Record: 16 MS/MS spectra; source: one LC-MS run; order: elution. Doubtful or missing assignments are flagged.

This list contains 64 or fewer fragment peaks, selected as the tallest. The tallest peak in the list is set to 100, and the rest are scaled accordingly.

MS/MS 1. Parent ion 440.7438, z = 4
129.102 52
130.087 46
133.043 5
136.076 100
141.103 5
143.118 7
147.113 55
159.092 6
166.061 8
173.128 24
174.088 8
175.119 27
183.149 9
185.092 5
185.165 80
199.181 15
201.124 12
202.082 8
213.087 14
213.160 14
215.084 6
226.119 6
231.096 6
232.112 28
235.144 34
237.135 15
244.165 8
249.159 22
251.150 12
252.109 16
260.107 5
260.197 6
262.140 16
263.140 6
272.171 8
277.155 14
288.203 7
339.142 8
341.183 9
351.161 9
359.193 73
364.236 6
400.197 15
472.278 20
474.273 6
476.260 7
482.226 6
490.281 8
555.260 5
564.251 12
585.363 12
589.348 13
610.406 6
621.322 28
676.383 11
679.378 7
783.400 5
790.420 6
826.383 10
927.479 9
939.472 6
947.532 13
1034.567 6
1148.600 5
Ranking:
* VIYVHNSPGAHLLPDK | 99%
Mass error: +2.5 ppm
Explained intensity: 69%
Protein: Tyrosine-protein kinase receptor Tie-1 (TIE1, P35590)
Precursor neutral mass: 1758.946 Da
Peaks accounted for:
y1-18	129.102
y1-17	130.087
immonium Y	136.076
y1	147.113
int(NS-28)	174.088
int(SP)	185.092
a2	185.165
int(NS)	202.082
int(PD)	213.087
b2	213.160
int(PGA)	226.119
int(YV-28)	235.144
int(VH)	237.135
int(IY-28)	249.159
int(HL)	251.150
int(HN)	252.109
y2	262.140
int(YV)	263.140
int(IY)	277.155
int(HNS)	339.142
y3-18	341.183
y3	359.193
int(HLL)	364.236
int(YVH)	400.197
y4	472.278
y9^2+	474.273
int(PGAHL)	476.260
y5	585.363
int(PGAHLL)	589.348
y9	947.532
y10	1034.567
y11	1148.600

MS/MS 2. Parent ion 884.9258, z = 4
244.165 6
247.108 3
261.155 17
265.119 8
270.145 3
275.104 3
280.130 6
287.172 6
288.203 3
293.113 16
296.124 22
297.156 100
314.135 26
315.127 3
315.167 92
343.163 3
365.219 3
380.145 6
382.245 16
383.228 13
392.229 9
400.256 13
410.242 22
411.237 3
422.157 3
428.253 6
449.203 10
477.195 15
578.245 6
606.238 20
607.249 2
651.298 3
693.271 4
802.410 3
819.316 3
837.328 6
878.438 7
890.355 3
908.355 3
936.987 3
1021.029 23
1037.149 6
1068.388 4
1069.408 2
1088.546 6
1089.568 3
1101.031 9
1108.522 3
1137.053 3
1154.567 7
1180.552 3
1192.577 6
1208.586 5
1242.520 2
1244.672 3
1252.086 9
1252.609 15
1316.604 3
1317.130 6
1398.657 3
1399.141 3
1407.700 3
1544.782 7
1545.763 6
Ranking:
* LNSLPSEYESGSAC[Carbamidomethyl]PAQTVHYRPINLSSSENK with an M+1 precursor | 90%
Explained intensity: 72%
Protein: Pleckstrin homology domain-containing family A member 5 (PLEKHA5, Q9HAU0)
Precursor neutral mass: 3535.674 Da (M+1 peak)
Peaks accounted for:
y2	261.155
int(EY-28)	265.119
int(EY-18)	275.104
a3	287.172
int(EY)	293.113
int(PSE-18)	296.124
b3-18	297.156
int(PSE)	314.135
b3	315.167
int(SEY)	380.145
a4	400.256
b4-18	410.242
int(EYE)	422.157
b4	428.253
int(PSEY)	477.195
int(PSEYE)	606.238
y6	651.298
int(PSEYES)	693.271
y8	878.438
y16^2+	936.987
y18^2+	1021.029
y10	1088.546
y19^2+	1101.031
y22^2+	1208.586
y11	1244.672
y23^2+	1252.086
y24^2+	1316.604
y12	1407.700
y13	1544.782

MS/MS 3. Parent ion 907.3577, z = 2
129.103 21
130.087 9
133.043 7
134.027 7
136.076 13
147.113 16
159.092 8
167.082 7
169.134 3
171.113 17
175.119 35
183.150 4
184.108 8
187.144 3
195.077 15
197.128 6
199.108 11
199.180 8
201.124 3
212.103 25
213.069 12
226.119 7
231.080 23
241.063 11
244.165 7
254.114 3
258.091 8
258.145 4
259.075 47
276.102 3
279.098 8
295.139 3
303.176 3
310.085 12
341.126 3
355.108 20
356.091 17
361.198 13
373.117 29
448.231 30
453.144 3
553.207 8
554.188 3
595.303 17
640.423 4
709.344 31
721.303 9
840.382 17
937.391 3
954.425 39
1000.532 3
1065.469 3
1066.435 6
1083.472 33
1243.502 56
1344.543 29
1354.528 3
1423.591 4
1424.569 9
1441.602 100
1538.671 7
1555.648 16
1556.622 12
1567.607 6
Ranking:
* C[Carbamidomethyl]PN[Deamidated]PTC[Carbamidomethyl]ENMNFSWR | 99%
Mass error: -0.5 ppm
Explained intensity: 64%
Protein: RNA-binding protein FUS (FUS, P35637)
Precursor neutral mass: 1812.701 Da
Peaks accounted for:
a1	133.043
immonium W	159.092
int(PT-28)	171.113
y1	175.119
int(PT)	199.108
b2	258.091
b3-18	355.108
b3-17	356.091
y2	361.198
b3	373.117
y3	448.231
b4-17	453.144
b5-18	553.207
b5-17	554.188
y4	595.303
y5	709.344
y11^2+	721.303
y6	840.382
y7-17	937.391
y7	954.425
y8-18	1065.469
y8-17	1066.435
y8	1083.472
y9	1243.502
y10	1344.543
y11-18	1423.591
y11-17	1424.569
y11	1441.602
y12	1556.622

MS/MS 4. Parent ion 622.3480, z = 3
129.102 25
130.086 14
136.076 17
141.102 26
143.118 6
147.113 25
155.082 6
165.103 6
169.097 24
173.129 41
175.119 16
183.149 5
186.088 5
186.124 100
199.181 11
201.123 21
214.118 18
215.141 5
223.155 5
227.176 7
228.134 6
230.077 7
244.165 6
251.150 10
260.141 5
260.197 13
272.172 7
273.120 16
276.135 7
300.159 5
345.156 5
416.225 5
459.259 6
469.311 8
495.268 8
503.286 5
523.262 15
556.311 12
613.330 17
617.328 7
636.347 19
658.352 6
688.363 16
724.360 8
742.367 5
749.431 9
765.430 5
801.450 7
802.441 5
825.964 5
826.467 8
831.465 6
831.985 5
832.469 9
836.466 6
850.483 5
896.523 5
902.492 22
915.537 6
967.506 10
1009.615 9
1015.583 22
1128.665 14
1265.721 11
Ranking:
* NVSGQIHLITLANNELK with an M+1 precursor | 90%
Explained intensity: 44%
Protein: Leucine-rich repeat-containing protein 20 (LRRC20, Q8TCA0)
Precursor neutral mass: 1864.022 Da (M+1 peak)
Peaks accounted for:
y1-18	129.102
y1-17	130.086
y1	147.113
a2	186.124
b2	214.118
y2	260.197
int(SGQ)	273.120
y5-18^2+	300.159
b8-18^2+	416.225
y4	503.286
y5	617.328
y6	688.363
y7	801.450
y15^2+	825.964
y15^2+ isotope	826.467
y8	902.492
y9	1015.583
y10	1128.665
y11	1265.721

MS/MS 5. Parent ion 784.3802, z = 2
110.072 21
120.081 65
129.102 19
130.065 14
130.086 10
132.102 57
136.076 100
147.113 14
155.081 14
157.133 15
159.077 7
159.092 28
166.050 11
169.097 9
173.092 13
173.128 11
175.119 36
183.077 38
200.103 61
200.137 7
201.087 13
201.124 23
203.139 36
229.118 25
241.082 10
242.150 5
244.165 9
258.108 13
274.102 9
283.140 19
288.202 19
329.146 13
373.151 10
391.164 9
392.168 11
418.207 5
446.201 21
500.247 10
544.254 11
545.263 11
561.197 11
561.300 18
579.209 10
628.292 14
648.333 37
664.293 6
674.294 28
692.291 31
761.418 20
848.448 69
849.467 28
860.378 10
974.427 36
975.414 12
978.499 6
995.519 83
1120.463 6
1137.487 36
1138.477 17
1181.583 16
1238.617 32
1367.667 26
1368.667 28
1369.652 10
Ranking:
* AQEGWFSLSGSELR with an M+1 precursor | 90%
Explained intensity: 42%
Protein: Arf-GAP with Rho-GAP domain, ANK repeat and PH domain-containing protein 1 (ARAP1, Q96P48)
Precursor neutral mass: 1566.746 Da (M+1 peak)
Peaks accounted for:
immonium F	120.081
immonium W	159.092
y1	175.119
b2-17	183.077
b2	200.103
int(GSE)	274.102
y2	288.202
b3	329.146
int(EGW)	373.151
y5	561.300
y6	648.333
y7	761.418
y8	848.448
y9-17	978.499
y9	995.519
y11	1238.617
y12	1367.667
y12 isotope	1368.667

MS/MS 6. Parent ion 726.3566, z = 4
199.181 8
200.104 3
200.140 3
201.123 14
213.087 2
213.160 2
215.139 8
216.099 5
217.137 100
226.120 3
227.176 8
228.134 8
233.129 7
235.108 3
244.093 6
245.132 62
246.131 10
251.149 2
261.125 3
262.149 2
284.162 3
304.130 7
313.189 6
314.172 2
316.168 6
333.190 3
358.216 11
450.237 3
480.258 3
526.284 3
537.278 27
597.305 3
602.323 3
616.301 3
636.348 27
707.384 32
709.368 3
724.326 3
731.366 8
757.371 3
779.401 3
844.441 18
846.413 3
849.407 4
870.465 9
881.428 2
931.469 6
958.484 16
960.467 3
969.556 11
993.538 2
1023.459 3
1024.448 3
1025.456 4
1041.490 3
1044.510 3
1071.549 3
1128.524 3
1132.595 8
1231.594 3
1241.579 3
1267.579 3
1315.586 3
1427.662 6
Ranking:
* LMLAQDEERQASLADC[Carbamidomethyl]LNHAVGFASR | 90%
Mass error: +3.8 ppm
Explained intensity: 67%
Protein: Exportin-T (XPOT, O43592)
Precursor neutral mass: 2901.397 Da
Peaks accounted for:
int(AQ)	200.104
int(LN-28)	200.140
int(SL)	201.123
int(QD-28)	216.099
a2	217.137
int(LN)	228.134
int(QD)	244.093
b2	245.132
y2	262.149
int(LAQ)	313.189
int(MLA)	316.168
y3	333.190
b3	358.216
y4	480.258
y5	537.278
y11^2+	616.301
y6	636.348
y7	707.384
y14-17^2+	757.371
y8	844.441
y9	958.484
y11	1231.594

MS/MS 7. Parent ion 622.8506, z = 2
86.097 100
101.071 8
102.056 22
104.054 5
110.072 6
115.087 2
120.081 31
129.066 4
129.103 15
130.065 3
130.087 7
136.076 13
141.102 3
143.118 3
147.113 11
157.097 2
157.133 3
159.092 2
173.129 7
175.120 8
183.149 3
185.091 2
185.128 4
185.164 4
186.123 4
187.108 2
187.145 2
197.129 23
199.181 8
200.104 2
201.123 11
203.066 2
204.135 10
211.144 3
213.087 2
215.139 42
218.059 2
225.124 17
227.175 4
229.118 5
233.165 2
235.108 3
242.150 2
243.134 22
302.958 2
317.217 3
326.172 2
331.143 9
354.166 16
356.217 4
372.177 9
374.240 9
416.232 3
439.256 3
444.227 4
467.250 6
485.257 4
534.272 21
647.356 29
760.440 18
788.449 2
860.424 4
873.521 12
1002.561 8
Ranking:
* ELELIIC[Carbamidomethyl]GLGK | 99%
Mass error: +1.6 ppm
Explained intensity: 70%
Protein: E3 ubiquitin-protein ligase SMURF2 (SMURF2, Q9HAU4)
Precursor neutral mass: 1243.687 Da
Peaks accounted for:
immonium L/I	86.097
a1	102.056
y1-18	129.103
y1-17	130.087
y1	147.113
y2-18	186.123
y2-17	187.108
int(LI-28)	199.181
y2	204.135
a2	215.139
int(C[Carbamidomethyl]G)	218.059
b2-18	225.124
int(LI)	227.175
b2	243.134
y3	317.217
int(IC[Carbamidomethyl]G)	331.143
b3-18	354.166
int(LEL)	356.217
b3	372.177
y4	374.240
int(IIC[Carbamidomethyl]G)	444.227
b4-18	467.250
b4	485.257
y5	534.272
y6	647.356
y7	760.440
y8	873.521
y9	1002.561

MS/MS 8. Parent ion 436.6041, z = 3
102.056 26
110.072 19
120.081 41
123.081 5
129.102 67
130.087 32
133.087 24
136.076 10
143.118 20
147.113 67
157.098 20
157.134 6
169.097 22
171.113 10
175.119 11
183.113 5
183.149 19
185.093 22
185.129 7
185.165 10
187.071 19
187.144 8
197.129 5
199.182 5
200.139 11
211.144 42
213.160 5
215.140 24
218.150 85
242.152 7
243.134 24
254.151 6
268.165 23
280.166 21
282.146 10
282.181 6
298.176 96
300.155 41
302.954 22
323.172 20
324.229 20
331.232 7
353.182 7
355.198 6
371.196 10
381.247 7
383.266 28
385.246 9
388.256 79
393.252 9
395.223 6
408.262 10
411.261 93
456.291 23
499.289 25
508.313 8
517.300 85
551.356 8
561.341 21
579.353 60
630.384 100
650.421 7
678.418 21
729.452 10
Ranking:
* SPLLPAVLEGLAK | 99%
Mass error: +3.4 ppm
Explained intensity: 85%
Protein: Nucleolar complex protein 3 homolog (NOC3L, Q8WTT2)
Precursor neutral mass: 1306.790 Da
Peaks accounted for:
immonium E	102.056
y1-18	129.102
y1-17	130.087
int(AV-28)	143.118
y1	147.113
a2	157.098
int(LA-28)	157.134
int(PA)	169.097
int(AV)	171.113
int(PL-28)	183.149
b2	185.093
int(LA)	185.129
int(VL-28)	185.165
int(EG)	187.071
y2-18	200.139
int(PL)	211.144
int(VL)	213.160
int(LE-28)	215.140
y2	218.150
int(GLA)	242.152
int(LE)	243.134
int(PAV)	268.165
b3-18	280.166
int(LEG-18)	282.146
int(LPA)	282.181
b3	298.176
int(LEG)	300.155
int(PLL)	324.229
y3	331.232
int(EGLA)	371.196
int(LPAV)	381.247
a4	383.266
y4	388.256
b4-18	393.252
b4	411.261
y5-18	499.289
b5	508.313
y5	517.300
a6	551.356
b6-18	561.341
b6	579.353
y6	630.384
a7	650.421
b7	678.418
y7	729.452

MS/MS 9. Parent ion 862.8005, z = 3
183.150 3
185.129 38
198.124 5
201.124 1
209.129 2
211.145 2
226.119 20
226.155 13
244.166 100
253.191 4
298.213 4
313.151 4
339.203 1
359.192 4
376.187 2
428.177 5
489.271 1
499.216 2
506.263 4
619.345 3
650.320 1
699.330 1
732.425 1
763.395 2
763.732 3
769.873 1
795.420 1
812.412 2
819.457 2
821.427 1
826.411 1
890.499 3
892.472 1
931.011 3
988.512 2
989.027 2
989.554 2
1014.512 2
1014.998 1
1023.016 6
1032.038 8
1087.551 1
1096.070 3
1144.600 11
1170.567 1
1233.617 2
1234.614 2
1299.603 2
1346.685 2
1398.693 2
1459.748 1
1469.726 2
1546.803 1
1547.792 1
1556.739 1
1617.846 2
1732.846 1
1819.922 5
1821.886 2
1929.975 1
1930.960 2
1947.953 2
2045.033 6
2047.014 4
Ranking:
* LALPQSDASLLSRDEVASLLFDPK with an M+1 precursor | 90%
Explained intensity: 84%
Protein: HEAT repeat-containing protein 1 (HEATR1, Q9H583)
Precursor neutral mass: 2585.380 Da (M+1 peak)
Peaks accounted for:
int(LP-28)	183.150
b2	185.129
int(PQ-28)	198.124
int(SL)	201.124
int(LP)	211.145
int(PQ)	226.119
y2-18	226.155
y2	244.166
b3	298.213
int(PQS)	313.151
int(LPQ)	339.203
y3	359.192
int(LFD)	376.187
int(PQSD)	428.177
int(LLFD)	489.271
int(PQSDA)	499.216
y4	506.263
y5	619.345
y6	732.425
y21^3+	763.395
y21^3+ isotope	763.732
y14^2+	795.420
y7	819.457
y8	890.499
y17^2+	931.011
y18^2+	988.512
y9	989.554
y19-18^2+	1023.016
y19^2+	1032.038
y20-17^2+	1087.551
y20^2+	1096.070
y21^2+	1144.600
y11	1233.617
y11 isotope	1234.614
y13-17	1459.748
y19-18	2045.033

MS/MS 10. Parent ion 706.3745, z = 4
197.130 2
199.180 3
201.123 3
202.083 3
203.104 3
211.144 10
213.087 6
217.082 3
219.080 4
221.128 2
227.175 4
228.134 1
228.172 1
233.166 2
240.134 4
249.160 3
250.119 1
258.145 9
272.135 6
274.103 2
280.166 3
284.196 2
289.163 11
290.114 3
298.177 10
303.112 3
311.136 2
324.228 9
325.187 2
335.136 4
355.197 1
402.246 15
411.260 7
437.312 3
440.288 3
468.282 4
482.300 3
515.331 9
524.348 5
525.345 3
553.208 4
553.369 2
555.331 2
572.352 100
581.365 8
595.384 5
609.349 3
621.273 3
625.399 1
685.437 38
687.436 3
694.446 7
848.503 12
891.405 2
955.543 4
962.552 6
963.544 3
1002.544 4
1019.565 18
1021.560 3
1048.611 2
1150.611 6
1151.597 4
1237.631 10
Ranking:
* AVSPLLLTTTNSSEGLSMGNYIGLINR with an M+1 precursor | 45%
* AVSPLLLTTTN[Deamidated]SSEGLSMGNYIGLINR | 45%
The extra dalton could be deamidation or an isotope peak.
Protein: Interferon-induced, double-stranded RNA-activated protein kinase (EIF2AK2, P19525)
Precursor neutral mass: 2821.469 Da (M+1 peak)
Peaks accounted for, assuming the first:
int(LL-28)	199.180
int(LS)	201.123
int(NS)	202.083
int(TT)	203.104
int(PL)	211.144
int(SE)	217.082
int(SM)	219.080
int(LL)	227.175
int(IN)	228.134
b3-18	240.134
b3	258.145
y2-17	272.135
int(SEG)	274.103
int(SPL-18)	280.166
int(IGL)	284.196
y2	289.163
int(SPL)	298.177
int(MGN)	303.112
int(PLL)	324.228
int(GNY)	335.136
b4	355.197
y3	402.246
int(SPLL)	411.260
int(PLLL)	437.312
a5	440.288
b5	468.282
y4	515.331
a6	553.369
y5-17	555.331
y5	572.352
b6	581.365
y6	685.437
b7	694.446
y7	848.503
y8	962.552
y9-17	1002.544
y9	1019.565
y10	1150.611
y11	1237.631

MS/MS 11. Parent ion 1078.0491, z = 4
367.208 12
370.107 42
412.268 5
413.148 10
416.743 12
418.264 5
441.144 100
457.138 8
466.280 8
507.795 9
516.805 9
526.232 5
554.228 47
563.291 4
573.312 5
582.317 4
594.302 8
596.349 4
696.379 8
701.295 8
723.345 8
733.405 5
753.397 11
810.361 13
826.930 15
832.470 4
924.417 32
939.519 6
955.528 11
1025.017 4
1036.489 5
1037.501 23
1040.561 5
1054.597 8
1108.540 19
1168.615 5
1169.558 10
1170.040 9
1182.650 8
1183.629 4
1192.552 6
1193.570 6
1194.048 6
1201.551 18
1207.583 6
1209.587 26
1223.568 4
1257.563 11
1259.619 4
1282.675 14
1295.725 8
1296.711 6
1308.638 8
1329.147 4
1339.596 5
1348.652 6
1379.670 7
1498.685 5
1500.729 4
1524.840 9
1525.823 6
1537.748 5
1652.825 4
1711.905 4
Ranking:
* RAALPSHVVTMLDNFPTNLHPMSQLSAAVTALNSESNFAR with an M+1 precursor | 60%
* RAALPSHVVTMLDNFPTN[Deamidated]LHPMSQLSAAVTALNSESNFAR | 15%
* RAALPSHVVTMLDNFPTNLHPMSQ[Deamidated]LSAAVTALNSESNFAR | 10%
Protein: Citrate synthase, mitochondrial (CS, O75390)
Precursor neutral mass: 4308.167 Da (M+1 peak)
Peaks accounted for, assuming the first:
b7^2+	367.208
b4	412.268
b8^2+	416.743
b9^2+	466.280
b10-18^2+	507.795
b10^2+	516.805
int(PTNLH)	563.291
b11-18^2+	573.312
b11^2+	582.317
y5	594.302
b6	596.349
b13^2+	696.379
y6	723.345
b7	733.405
b14^2+	753.397
y7	810.361
b15^2+	826.930
b8	832.470
y8	924.417
y9	1037.501
y10	1108.540
y11-17	1192.552
y11	1209.587
y12	1308.638
y13	1379.670
y15	1537.748
b15	1652.825

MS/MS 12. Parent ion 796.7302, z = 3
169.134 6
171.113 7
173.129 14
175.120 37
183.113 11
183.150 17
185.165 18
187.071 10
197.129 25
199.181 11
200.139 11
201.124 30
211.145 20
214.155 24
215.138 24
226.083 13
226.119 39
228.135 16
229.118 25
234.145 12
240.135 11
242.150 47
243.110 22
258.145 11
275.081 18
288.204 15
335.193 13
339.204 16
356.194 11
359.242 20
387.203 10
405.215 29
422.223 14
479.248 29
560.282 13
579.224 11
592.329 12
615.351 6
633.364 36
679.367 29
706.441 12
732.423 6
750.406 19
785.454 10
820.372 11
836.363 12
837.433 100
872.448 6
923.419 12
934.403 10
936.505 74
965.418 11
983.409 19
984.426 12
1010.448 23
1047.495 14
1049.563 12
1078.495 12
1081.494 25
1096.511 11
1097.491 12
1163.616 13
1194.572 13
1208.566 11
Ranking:
* QLYPSC[Carbamidomethyl]SFIQ[Deamidated]NLVSASLGSTSK | 75%
* QLYPSC[Carbamidomethyl]SFIQN[Deamidated]LVSASLGSTSK | 15%
* QLYPSC[Carbamidomethyl]SFIQNLVSASLGSTSK with an M+1 precursor | 10%
Protein: Baculoviral IAP repeat-containing protein 2 (BIRC2, Q13490)
Precursor neutral mass: 2387.169 Da
Peaks accounted for, assuming the first:
int(LG)	171.113
int(SL-28)	173.129
int(SL-18)	183.113
int(NL-28)	200.139
int(SL)	201.124
a2	214.155
int(NL)	228.135
y2	234.145
int(VSA-18)	240.135
b2	242.150
int(VSA)	258.145
y3	335.193
b3-18	387.203
b3	405.215
y4	422.223
y5	479.248
int(PSC[Carbamidomethyl]SF)	579.224
y6	592.329
y7	679.367
y8	750.406
b7	836.363
y9	837.433
y10	936.505
b8-18	965.418
b9-18	1078.495
b9	1096.511
y12	1163.616

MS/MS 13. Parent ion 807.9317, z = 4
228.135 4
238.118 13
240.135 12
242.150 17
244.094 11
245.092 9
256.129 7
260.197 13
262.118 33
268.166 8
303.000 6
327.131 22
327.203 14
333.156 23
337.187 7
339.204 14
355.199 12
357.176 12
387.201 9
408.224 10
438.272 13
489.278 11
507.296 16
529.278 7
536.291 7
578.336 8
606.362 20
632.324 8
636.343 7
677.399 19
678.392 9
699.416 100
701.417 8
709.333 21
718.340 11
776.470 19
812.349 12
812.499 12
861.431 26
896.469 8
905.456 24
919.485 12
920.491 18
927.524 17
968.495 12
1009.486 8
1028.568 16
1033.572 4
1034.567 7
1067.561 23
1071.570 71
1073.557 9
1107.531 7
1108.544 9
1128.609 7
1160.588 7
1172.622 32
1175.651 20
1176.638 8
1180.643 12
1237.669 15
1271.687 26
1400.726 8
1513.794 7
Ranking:
* FNAVAAAHSVVLGYLQDTVVTPLTQQEDIK with an M+1 precursor | 90%
Explained intensity: 36%
Protein: Exocyst complex component 4 (EXOC4, Q96A65)
Precursor neutral mass: 3227.698 Da (M+1 peak)
Peaks accounted for:
int(AVA)	242.150
b2-17	245.092
y2	260.197
b2	262.118
b3	333.156
int(LQD)	357.176
y9^2+	536.291
y5	632.324
y11^2+	636.343
y7	861.431
b10	968.495
b11	1067.561
y9	1071.570
y10	1172.622
b12	1180.643
b13	1237.669
y11	1271.687
b14	1400.726

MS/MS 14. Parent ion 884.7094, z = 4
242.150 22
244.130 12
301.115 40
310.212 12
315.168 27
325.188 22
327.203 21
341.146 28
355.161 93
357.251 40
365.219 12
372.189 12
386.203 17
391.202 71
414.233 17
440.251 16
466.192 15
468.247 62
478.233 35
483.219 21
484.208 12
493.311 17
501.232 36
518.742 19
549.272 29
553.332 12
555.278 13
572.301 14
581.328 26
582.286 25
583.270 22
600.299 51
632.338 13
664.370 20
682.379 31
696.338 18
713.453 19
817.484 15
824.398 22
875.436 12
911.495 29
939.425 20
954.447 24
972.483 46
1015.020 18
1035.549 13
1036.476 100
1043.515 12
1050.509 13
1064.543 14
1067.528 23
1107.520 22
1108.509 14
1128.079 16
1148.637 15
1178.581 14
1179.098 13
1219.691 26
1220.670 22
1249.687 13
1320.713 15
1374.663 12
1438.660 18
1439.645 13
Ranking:
* SLNADVPEQLITPLVSLGHISMLAPDQFASPM[Oxidation]K | 99%
Mass error: -0.5 ppm
Explained intensity: 71%
Protein: Sister chromatid cohesion protein PDS5 homolog A (PDS5A, Q29RF7)
Precursor neutral mass: 3534.808 Da
Peaks accounted for:
int(QL)	242.150
int(NAD)	301.115
int(PLV)	310.212
b3	315.168
y3-64	327.203
int(PDQ)	341.146
int(PEQ)	355.161
b4	386.203
y3	391.202
y4-64	414.233
int(PEQL)	468.247
y4	478.233
b5-18	483.219
b5-17	484.208
b5	501.232
y9^2+	518.742
y5	549.272
a6	572.301
int(PEQLI)	581.328
b6-18	582.286
b6-17	583.270
b6	600.299
y6-64	632.338
int(PEQLIT)	682.379
y6	696.338
y7	824.398
y8	939.425
b9	954.447
y9-64	972.483
y9	1036.476
y10-64	1043.515
b10-17	1050.509
b10	1067.528
y10	1107.520
y21^2+	1128.079
y13-64	1374.663
y13	1438.660

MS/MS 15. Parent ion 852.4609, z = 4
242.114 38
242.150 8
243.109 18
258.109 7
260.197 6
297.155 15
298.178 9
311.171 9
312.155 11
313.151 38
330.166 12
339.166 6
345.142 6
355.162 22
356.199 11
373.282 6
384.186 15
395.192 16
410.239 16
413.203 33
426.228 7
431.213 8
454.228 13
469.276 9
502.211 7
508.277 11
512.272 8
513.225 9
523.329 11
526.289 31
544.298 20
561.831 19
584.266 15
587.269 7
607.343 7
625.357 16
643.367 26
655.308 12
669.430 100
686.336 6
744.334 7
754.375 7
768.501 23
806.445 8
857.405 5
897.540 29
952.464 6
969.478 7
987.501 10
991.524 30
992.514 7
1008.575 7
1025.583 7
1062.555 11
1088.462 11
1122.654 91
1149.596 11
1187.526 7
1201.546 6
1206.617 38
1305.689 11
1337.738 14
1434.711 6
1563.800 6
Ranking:
* DLTTLVSQELEC[Carbamidomethyl]VNQIIISQPQEVPAQLLK | 90%
Mass error: +2.3 ppm
Explained intensity: 62%
Protein: Microtubule-actin cross-linking factor 1, isoforms 1/2/3/4/5 (MACF1, Q9UPN3)
Precursor neutral mass: 3405.814 Da
Peaks accounted for:
int(QI)	242.150
int(NQ)	243.109
int(QE)	258.109
y2	260.197
int(PAQ)	297.155
b3-18	312.155
int(SQP)	313.151
b3	330.166
int(SQE)	345.142
int(PQE)	355.162
y3	373.282
int(PAQL)	410.239
b4-18	413.203
b4	431.213
int(PQEV)	454.228
int(NQII)	469.276
int(C[Carbamidomethyl]VNQ)	502.211
b5-18	526.289
b5	544.298
y10^2+	561.831
b6-18	625.357
b6	643.367
y6	669.430
y7	768.501
y8	897.540
b9	987.501
y9-17	1008.575
y10	1122.654
y12	1337.738

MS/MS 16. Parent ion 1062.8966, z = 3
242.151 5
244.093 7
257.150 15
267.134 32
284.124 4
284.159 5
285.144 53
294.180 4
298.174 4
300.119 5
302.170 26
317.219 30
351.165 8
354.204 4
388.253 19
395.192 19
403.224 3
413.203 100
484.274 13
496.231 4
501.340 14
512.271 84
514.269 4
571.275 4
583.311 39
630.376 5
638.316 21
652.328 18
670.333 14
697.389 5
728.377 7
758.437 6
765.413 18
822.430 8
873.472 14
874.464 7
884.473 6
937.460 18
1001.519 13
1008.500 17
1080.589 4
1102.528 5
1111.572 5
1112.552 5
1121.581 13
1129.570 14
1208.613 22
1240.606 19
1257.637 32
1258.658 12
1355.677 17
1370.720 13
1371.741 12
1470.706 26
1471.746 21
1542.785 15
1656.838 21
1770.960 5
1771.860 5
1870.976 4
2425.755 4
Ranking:
* LTAQ[Deamidated]VASLTSELTTLNATIQQQDQELAGLK | 70%
* LTAQVASLTSELTTLNATIQQQDQELAGLK with an M+1 precursor | 20%
Protein: Nuclear mitotic apparatus protein 1 (NUMA1, Q14980)
Precursor neutral mass: 3185.668 Da
Peaks accounted for, assuming the first:
int(LAG)	242.151
int(SLT-18)	284.159
int(SLT)	302.170
y3	317.219
y4	388.253
y5	501.340
y6	630.376
y7	758.437
y8	873.472
y9	1001.519
y10-18	1111.572
y10-17	1112.552
y10	1129.570
y11-17	1240.606
y11	1257.637
y12	1370.720
y13	1471.746
y14	1542.785
y15	1656.838
y17	1870.976

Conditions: Biological source: Homo sapiens. Experimental condition: material: cell line; strain: HEYA8. Protease: trypsin. Fragmentation by HCD.